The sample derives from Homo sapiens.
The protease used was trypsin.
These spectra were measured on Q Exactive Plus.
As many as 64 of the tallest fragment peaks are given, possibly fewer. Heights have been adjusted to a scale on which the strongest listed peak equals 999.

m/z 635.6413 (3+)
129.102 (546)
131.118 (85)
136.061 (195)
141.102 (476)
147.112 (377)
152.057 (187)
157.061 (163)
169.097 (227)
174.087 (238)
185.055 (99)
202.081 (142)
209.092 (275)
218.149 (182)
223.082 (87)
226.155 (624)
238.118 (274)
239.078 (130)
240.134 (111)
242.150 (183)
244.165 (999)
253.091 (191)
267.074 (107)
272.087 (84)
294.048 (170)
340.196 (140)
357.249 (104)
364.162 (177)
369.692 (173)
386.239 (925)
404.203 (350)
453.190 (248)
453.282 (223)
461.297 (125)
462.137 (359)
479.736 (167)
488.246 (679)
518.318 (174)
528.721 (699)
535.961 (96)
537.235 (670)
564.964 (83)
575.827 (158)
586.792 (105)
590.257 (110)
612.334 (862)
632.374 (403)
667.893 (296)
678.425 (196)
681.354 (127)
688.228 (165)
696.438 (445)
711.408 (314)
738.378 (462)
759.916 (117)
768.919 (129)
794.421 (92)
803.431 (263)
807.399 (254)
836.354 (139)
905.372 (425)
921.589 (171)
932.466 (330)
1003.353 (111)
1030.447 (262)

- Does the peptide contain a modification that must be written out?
  Yes. To be listed: phosphorylation on S3.

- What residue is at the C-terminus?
  That is lysine (K).

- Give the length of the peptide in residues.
  The peptide has 17 residues.

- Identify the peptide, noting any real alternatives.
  {"NSS[Phospho]DSAIDNPKPNKLPK": "95%"}

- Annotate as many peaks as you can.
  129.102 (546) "y1-H2O"
131.118 (85) "unknown"
136.061 (195) "unknown"
141.102 (476) "unknown"
147.112 (377) "y1"
152.057 (187) "unknown"
157.061 (163) "unknown"
169.097 (227) "unknown"
174.087 (238) "a2"
185.055 (99) "b2-NH3"
202.081 (142) "b2"
209.092 (275) "unknown"
218.149 (182) "unknown"
223.082 (87) "unknown"
226.155 (624) "y2-H2O"
238.118 (274) "unknown"
239.078 (130) "unknown"
240.134 (111) "unknown"
242.150 (183) "unknown"
244.165 (999) "y2"
253.091 (191) "unknown"
267.074 (107) "unknown"
272.087 (84) "unknown"
294.048 (170) "unknown"
340.196 (140) "NPK internal"
357.249 (104) "y3"
364.162 (177) "unknown"
369.692 (173) "unknown"
386.239 (925) "unknown"
404.203 (350) "unknown"
453.190 (248) "unknown"
453.282 (223) "PNKL internal"
461.297 (125) "y8++"
462.137 (359) "unknown"
479.736 (167) "unknown"
488.246 (679) "unknown"
518.318 (174) "y9++"
528.721 (699) "unknown"
535.961 (96) "unknown"
537.235 (670) "unknown"
564.964 (83) "unknown"
575.827 (158) "y10++"
586.792 (105) "unknown"
590.257 (110) "unknown"
612.334 (862) "unknown"
632.374 (403) "y11++"
667.893 (296) "y12++"
678.425 (196) "PKPNKL internal"
681.354 (127) "unknown"
688.228 (165) "unknown"
696.438 (445) "y6"
711.408 (314) "y13++"
738.378 (462) "unknown"
759.916 (117) "y14-H2O++"
768.919 (129) "y14++"
794.421 (92) "unknown"
803.431 (263) "y15-H3PO4++"
807.399 (254) "unknown"
836.354 (139) "unknown"
905.372 (425) "unknown"
921.589 (171) "y8"
932.466 (330) "unknown"
1003.353 (111) "unknown"
1030.447 (262) "unknown"

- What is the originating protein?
  Transcriptional regulator ATRX (ATRX, P46100), residues 702 to 718.